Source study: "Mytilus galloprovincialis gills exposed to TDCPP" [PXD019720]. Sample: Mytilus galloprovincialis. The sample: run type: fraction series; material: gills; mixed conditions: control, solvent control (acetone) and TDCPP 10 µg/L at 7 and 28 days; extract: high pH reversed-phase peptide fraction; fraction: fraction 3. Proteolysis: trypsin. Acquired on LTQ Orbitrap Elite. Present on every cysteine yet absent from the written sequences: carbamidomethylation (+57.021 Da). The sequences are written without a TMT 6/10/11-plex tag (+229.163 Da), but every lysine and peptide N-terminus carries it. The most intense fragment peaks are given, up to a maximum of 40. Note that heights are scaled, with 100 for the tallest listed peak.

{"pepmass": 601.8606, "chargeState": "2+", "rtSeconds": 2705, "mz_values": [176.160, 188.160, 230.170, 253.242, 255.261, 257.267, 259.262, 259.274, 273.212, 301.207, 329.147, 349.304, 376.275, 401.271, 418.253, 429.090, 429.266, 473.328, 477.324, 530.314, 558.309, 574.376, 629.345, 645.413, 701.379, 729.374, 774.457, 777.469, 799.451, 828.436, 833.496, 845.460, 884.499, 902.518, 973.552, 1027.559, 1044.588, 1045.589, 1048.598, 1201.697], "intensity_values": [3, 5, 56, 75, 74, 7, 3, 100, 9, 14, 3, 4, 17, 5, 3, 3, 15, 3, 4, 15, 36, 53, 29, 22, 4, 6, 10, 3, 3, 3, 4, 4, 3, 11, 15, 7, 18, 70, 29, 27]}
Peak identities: 230.170 tag ion | 574.376 y3 | 558.309 b3 | 629.345 b4 | 645.413 y4 | 376.275 y1 | 530.314 a3 | 429.266 b2 | 301.207 b1 | 902.518 y6 | 774.457 y5 | 273.212 a1 | 401.271 a2 | 477.324 y2 | 329.147 internal QEA | 884.499 y6-H2O
Match: AQEAPTK (secure)
Chemical formula: C47[13C]8H93N11[15N]2O16
Precursor mass error: -0.5 ppm
Intensity explained: 39%
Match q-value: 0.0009
Organism: Mytilus galloprovincialis
Observed mass: 1201.707 Da
Residues whose order the peaks leave open: none